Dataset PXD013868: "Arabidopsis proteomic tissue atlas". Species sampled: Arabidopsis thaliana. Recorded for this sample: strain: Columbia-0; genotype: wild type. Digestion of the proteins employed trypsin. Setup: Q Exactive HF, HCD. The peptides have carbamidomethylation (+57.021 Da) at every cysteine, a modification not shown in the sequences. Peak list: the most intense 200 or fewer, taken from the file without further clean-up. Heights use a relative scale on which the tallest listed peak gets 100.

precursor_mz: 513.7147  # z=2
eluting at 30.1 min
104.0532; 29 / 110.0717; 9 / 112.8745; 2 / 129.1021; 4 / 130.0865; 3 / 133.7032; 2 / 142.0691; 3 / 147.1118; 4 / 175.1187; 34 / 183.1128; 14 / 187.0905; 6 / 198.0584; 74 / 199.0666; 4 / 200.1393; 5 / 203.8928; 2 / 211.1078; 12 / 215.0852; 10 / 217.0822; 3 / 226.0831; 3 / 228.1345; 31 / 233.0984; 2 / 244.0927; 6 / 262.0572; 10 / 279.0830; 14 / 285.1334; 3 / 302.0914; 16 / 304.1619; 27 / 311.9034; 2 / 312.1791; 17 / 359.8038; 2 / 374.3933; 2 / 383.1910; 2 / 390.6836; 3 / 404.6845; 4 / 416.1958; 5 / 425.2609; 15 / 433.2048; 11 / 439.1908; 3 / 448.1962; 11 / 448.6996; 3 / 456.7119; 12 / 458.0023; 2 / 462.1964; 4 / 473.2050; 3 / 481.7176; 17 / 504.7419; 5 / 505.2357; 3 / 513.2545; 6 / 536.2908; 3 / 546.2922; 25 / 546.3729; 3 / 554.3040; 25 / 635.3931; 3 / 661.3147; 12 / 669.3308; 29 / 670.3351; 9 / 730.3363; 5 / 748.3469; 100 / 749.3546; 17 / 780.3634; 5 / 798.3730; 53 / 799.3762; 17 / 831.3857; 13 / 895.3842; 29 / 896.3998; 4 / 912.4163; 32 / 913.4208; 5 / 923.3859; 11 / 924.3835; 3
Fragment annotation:
- y6, 748.3469
- y1, 175.1187
- y7, 895.3842
- imm. M, 104.0532
- y2, 304.1619
- y4, 546.2922
- prec-CH4SO^2+, 481.7176
- y6 isotope, 749.3546
- b2, 279.0830
- y7-CH4SO, 831.3857
- y5, 661.3147
- y7^2+, 448.1962
- y3, 433.2048
- b2-CH4SO, 215.0852
- y7-CH4SO^2+, 416.1958
- y6-H2O, 730.3363
- y7^2+ isotope, 448.6996
- y7-H2O^2+, 439.1908
Rank 1: MM[Oxidation]SDLEER, probability 0.99
Mods: oxidation on M2; Formula: C39H67N11O17S2; Theoretical neutral mass: 1025.4158 Da; Precursor mass error: -0.9 ppm; Cleavages seen: 7 of 7; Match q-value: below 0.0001; Neutral mass: 1025.415 Da; Stretches of unproven order: none
Apparently also in the isolation window: LNEDELHR, 2+, precursor 513.25. Ions: b2 228.1345, y2 312.1791, y3 425.2609, y4 554.3040, y5 669.3308, y6 798.3730, y7 912.4163